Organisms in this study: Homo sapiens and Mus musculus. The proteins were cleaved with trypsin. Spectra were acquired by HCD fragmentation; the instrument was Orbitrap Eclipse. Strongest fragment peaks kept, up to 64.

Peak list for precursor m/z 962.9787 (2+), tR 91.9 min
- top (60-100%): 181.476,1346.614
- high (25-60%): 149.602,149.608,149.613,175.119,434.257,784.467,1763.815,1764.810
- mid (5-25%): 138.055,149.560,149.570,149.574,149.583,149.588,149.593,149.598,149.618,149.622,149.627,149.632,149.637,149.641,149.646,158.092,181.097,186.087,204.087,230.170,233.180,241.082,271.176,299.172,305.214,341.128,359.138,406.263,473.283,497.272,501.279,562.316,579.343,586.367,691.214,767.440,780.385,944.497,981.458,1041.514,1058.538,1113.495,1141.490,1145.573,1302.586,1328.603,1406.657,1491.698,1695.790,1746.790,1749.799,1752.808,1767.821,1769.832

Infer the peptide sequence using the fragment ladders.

The 2+ precursor ion, m/z 962.9787, has neutral mass 1923.943 Da.

Beginning at water plus a proton (19.018), read the y ions from the C-terminus:
y1 175.119: +156.101 = R
y? 473.283: +298.164 = a stretch that the mass alone does not identify
y? 586.367: +113.084 = L/I
y? 784.467: +198.100 = a gap consistent with P + T
y? 944.497: +160.030 = C(+57.02)
y? 1058.538: +114.041 = N
y? 1145.573: +87.035 = S
y? 1491.698: +346.125 = a gap consistent with C(+57.02) + W
What remains between the final y ion and the whole peptide (MH+)? 433.25 = E with the terminal +304.21

Take a proton (1.007) as the start and read the b series from the N-terminus:
b1 434.257: +433.250 = E with the terminal +304.21
b2 562.316: +128.059 = Q
b? 780.385: +218.069 = a gap consistent with A + M(+15.99), or M + S
b? 981.458: +201.073 = a gap consistent with N + S
b? 1141.490: +160.032 = C(+57.02)

Partial sequence: [TMTpro]-EQ[218.069]SNC[Carbamidomethyl][198.100]L[298.164]R. I and L are not distinguished.

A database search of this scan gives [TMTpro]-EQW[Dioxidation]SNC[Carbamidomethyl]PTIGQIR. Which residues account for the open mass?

218.069 = W[Dioxidation] (calculated 218.069)
198.100 = PT (calculated 198.100)
298.164 = GQI (calculated 298.164)
Whole peptide: calculated 1923.943 Da, measured 1923.943.

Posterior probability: 0.90
Fragment ions:
* 158.092 = y1-NH3
* 175.119 = y1
* 271.176 = y2-NH3
* 299.172 = internal IGQ
* 305.214 = cleaved tag
* 341.128 = internal C[Carbamidomethyl]PT-H2O
* 359.138 = internal C[Carbamidomethyl]PT
* 406.263 = a1
* 434.257 = b1
* 473.283 = y4
* 497.272 = internal PTIGQ
* 562.316 = b2
* 586.367 = y5
* 767.440 = y7-NH3
* 780.385 = b3
* 784.467 = y7
* 944.497 = y8
* 981.458 = b5
* 1041.514 = y9-NH3
* 1058.538 = y9
* 1113.495 = a6
* 1141.490 = b6
* 1145.573 = y10
* 1346.614 = y11-NH3
* 1491.698 = y12